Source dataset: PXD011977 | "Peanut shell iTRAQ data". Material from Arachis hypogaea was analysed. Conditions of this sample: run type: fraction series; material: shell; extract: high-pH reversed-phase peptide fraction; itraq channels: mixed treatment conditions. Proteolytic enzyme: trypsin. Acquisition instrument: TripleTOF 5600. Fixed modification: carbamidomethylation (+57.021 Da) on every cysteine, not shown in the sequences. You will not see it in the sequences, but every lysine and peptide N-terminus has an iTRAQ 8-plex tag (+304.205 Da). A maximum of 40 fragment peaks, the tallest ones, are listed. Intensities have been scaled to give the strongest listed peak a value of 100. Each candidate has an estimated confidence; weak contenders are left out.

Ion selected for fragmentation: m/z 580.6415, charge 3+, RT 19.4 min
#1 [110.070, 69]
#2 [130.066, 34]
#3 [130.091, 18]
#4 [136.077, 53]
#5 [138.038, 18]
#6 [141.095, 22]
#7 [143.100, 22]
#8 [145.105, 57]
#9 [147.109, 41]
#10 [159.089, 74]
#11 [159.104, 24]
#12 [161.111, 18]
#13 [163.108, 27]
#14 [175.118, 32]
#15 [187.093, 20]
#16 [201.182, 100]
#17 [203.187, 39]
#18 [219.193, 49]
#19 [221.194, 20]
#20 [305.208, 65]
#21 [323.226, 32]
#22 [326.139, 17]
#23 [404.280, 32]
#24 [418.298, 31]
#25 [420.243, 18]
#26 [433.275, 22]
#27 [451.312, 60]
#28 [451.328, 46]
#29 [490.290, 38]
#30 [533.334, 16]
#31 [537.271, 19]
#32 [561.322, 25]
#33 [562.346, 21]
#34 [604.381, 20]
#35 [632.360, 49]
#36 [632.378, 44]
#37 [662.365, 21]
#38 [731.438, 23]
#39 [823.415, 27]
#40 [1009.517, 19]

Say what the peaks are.
159.089,W immonium
175.118,y1
305.208,cleaved tag
433.275,b1
490.290,b2
533.334,a3
537.271,y4
561.322,b3
632.360,b4
731.438,b5
823.415,y8

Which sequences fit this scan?
QGAAVWGGATTFNR
Probability: 0.99
Other possibilities: nothing close

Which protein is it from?
Eukaryotic translation initiation factor 3 subunit B (Ahy_B10g104643, A0A444X619), residues 234 to 247 (not unique: other genes encoding it, 1).

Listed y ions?
y1, y4 and y8.

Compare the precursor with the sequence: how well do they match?
From the calculated m/z, 580.6425, an error of -1.8 ppm follows.

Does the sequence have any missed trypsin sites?
No, none.